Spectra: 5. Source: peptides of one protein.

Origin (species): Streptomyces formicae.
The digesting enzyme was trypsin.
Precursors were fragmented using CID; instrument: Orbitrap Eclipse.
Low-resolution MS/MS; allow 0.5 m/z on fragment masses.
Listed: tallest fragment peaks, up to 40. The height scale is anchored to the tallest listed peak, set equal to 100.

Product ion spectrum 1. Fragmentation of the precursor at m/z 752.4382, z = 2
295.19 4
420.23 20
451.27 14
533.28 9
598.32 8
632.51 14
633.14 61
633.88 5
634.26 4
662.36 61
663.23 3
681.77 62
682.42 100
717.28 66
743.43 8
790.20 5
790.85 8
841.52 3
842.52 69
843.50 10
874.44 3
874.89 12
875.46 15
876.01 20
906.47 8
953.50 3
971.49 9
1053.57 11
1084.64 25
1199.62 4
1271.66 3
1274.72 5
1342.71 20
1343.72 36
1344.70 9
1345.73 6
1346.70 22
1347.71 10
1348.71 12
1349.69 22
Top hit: [TMTpro]-DLEPFFK[TMTpro], very strong
Labelled peaks: 451.27: y1 +K[TMTpro], 598.32: y2 +F, 842.52: y4 +PF, 971.49: y5 +E, 1084.64: y6 +L, 420.23: b1 +[TMTpro]-D, 533.28: b2 +L, 662.36: b3 +E, 906.47: b5 +PF, 1053.57: b6 +F, 953.50: y5-H2O, 743.43: precursor-H2O(2+), 663.23: b3+i, 843.50: y4+i

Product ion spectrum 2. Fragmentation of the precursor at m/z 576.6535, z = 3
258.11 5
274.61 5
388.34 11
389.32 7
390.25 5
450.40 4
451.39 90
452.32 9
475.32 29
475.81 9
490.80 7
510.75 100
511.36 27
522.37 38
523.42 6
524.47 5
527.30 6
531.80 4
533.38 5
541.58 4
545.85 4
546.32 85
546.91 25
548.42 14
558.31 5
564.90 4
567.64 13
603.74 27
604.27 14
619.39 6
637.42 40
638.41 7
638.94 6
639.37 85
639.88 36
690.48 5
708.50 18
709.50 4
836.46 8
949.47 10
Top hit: [TMTpro]-TWDELAADAK[TMTpro], very strong
Labelled peaks: 451.39: y1 +K[TMTpro], 522.37: y2 +A, 637.42: y3 +D, 708.50: y4 +A, 511.36: y7(2+) +ELA, 836.46: b4, 949.47: b5 +L, 475.32: b5(2+), 510.75: b6(2+) +A, 546.32: b7(2+) +A, 603.74: b8(2+) +D, 639.37: b9(2+) +A, 619.39: y3-H2O, 690.48: y4-H2O, 452.32: y1+i, 523.42: y2+i, 638.41: y3+i, 709.50: y4+i

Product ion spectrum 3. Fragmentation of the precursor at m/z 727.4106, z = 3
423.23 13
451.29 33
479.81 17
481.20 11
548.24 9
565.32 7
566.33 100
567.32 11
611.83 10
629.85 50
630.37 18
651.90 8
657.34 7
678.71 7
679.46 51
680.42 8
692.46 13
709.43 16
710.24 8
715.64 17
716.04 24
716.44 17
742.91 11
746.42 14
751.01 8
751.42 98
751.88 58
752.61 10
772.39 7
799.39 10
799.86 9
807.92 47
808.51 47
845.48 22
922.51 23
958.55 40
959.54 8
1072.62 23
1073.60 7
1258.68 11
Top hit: [TMTpro]-VDVQVINWNEIDK[TMTpro], very strong
Labelled peaks: 451.29: y1 +K[TMTpro], 566.33: y2 +D, 679.46: y3 +I, 808.51: y4 +E, 922.51: y5 +N, 611.83: y7(2+) +NW, 746.42: b4, 845.48: b5 +V, 423.23: b5(2+), 958.55: b6 +I, 479.81: b6(2+), 1072.62: b7 +N, 1258.68: b8 +W, 629.85: b8(2+), 751.42: b10(2+) +NE, 807.92: b11(2+) +I, 548.24: y2-H2O, 799.39: b11-H2O(2+) or b11-NH3(2+), 567.32: y2+i, 680.42: y3+i, 959.54: b6+i, 1073.60: b7+i

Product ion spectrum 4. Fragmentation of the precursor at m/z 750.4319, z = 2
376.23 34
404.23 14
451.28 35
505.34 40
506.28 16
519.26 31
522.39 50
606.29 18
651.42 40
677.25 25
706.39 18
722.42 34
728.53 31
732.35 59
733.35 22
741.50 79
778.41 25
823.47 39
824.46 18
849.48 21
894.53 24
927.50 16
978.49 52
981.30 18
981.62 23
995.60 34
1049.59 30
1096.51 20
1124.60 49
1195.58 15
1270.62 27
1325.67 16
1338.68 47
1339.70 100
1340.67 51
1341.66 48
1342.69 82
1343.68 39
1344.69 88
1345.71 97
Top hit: [TMTpro]-AETATAEAK[TMTpro], very strong
Labelled peaks: 451.28: y1 +K[TMTpro], 522.39: y2 +A, 651.42: y3 +E, 722.42: y4 +A, 823.47: y5 +T, 894.53: y6 +A, 995.60: y7 +T, 1124.60: y8 +E, 376.23: b1 +[TMTpro]-A, 505.34: b2 +E, 606.29: b3 +T, 677.25: b4 +A, 778.41: b5 +T, 849.48: b6 +A, 978.49: b7 +E, 1049.59: b8 +A, 741.50: precursor-H2O(2+), 506.28: b2+i, 824.46: y5+i

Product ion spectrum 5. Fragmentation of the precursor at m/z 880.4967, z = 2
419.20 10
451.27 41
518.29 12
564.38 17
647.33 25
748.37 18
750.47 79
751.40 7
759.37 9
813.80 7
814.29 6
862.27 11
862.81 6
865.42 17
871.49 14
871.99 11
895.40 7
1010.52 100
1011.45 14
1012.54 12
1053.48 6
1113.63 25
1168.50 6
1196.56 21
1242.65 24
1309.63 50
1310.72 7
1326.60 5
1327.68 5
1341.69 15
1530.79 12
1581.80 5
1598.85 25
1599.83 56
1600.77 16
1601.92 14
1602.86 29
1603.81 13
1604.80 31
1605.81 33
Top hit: [TMTpro]-NVETFDWLK[TMTpro], very strong
Labelled peaks: 451.27: y1 +K[TMTpro], 564.38: y2 +L, 750.47: y3 +W, 865.42: y4 +D, 1012.54: y5 +F, 1113.63: y6 +T, 1242.65: y7 +E, 1341.69: y8 +V, 419.20: b1 +[TMTpro]-N, 518.29: b2 +V, 647.33: b3 +E, 748.37: b4 +T, 895.40: b5 +F, 1010.52: b6 +D, 1196.56: b7 +W, 1309.63: b8 +L, 1168.50: a7, 871.49: precursor-H2O(2+), 751.40: y3+i, 1011.45: b6+i, 1310.72: b8+i

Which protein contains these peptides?
Putative secreted solute-binding protein (KY5_6176, A0A291QI87).

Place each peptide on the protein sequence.
VDVQVINWNEIDK (69-81), TWDELAADAK (169-178), NVETFDWLK (228-236), DLEPFFK (361-367), AETATAEAK (412-420).

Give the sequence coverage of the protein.
11% coverage, from 48 of 420 residues.